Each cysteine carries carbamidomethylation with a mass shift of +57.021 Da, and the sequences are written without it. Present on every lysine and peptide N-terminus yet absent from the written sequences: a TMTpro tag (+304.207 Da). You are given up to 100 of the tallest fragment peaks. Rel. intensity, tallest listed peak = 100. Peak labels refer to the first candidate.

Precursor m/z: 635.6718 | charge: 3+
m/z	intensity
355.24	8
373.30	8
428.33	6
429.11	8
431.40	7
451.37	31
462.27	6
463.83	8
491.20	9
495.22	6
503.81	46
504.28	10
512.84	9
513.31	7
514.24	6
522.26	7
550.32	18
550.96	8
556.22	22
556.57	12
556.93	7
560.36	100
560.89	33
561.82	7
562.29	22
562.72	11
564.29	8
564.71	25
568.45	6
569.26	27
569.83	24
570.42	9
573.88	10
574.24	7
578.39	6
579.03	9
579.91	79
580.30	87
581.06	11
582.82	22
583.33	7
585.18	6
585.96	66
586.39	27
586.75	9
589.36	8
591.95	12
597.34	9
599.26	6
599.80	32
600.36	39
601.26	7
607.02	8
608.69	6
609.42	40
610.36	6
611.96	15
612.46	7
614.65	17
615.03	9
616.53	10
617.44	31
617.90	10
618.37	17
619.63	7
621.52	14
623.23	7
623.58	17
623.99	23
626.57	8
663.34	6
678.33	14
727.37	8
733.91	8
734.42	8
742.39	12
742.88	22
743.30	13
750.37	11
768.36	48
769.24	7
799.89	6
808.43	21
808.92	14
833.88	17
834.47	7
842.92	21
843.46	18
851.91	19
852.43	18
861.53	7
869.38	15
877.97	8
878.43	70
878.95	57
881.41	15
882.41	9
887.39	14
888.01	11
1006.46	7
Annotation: b7-H2O++ 503.81 | b7++ 512.84 | y5 550.32 | b8-H2O++ 560.36 | b8++ 569.26 | b3-H2O 600.36 | b3-H2O M+1 601.26 | b10++ 678.33 | b11++ 742.88 | y7 768.36 | y7 M+1 769.24 | b12++ 808.43 | b13++ 851.91 | b14-H2O++ 878.43 | y8 881.41 | y8 M+1 882.41 | b14++ 887.39
Likeliest peptide: LAEFGTTIFAEMSAL
Assignment confidence: 90%
Mods: only the fixed ones; Molecular formula: C81[13C]7H138N16[15N]2O26S; Precursor error: +0.5 ppm; Termini: one end was not made by the enzyme; Order not shown by the fragments: L1-T7, F9-A10

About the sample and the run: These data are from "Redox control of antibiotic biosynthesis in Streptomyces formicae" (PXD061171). Organism: Streptomyces formicae. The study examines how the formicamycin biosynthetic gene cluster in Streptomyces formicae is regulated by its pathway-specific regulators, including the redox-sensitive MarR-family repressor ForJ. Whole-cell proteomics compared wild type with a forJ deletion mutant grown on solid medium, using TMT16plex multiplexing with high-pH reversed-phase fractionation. Experimental condition: material: whole-cell biomass; medium: SFM agar; time: 5 days growth. Peptides were produced with trypsin as the protease. The fragmentation method was CID, and the measurements were made on Orbitrap Eclipse. Fragment tolerance: 0.5 m/z.